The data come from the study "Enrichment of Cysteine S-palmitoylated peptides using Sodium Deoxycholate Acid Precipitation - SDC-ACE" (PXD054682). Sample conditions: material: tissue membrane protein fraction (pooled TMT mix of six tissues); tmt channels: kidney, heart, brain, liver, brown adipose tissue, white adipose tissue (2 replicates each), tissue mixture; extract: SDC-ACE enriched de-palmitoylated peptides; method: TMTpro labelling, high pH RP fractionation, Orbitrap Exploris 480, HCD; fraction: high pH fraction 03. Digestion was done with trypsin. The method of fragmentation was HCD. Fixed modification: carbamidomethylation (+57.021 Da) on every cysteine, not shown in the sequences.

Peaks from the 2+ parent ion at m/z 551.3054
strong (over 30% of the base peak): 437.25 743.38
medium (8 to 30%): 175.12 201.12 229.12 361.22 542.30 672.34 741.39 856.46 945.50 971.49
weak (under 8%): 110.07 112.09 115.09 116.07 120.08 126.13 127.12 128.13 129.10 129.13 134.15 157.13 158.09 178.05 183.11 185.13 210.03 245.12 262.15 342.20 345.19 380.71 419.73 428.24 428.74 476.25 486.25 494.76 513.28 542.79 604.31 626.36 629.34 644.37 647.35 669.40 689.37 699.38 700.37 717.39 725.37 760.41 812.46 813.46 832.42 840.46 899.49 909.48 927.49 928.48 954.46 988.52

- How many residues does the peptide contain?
  A total of 10 residues.

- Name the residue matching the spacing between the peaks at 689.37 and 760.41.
  That is a gap of 71.04, so it matches alanine (A) (residue mass 71.04).

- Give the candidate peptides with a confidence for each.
  IDIAGRDVSR [secure]

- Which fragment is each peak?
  {"Imm-R-NH3": 112.09, "internal-IA-CO": 157.13, "y1-NH3": 158.09, "y1": 175.12, "internal-IA": 185.13, "a2": 201.12, "b2": 229.12, "y2-NH3": 245.12, "y2": 262.15, "b3": 342.20, "y6++": 345.19, "y3": 361.22, "y7++": 380.71, "y8-H2O++": 428.24, "y8-NH3++": 428.74, "y8++": 437.25, "y4": 476.25, "y9-NH3++": 486.25, "y9++": 494.76, "prec-H2O++": 542.30, "prec-NH3++": 542.79, "b6": 626.36, "y6-NH3": 672.34, "y6": 689.37, "b7": 741.39, "y7-NH3": 743.38, "y7": 760.41, "a8": 812.46, "b8": 840.46, "y8-NH3": 856.46, "a9": 899.49, "b9-H2O": 909.48, "b9": 927.49, "y9-NH3": 971.49, "y9": 988.52}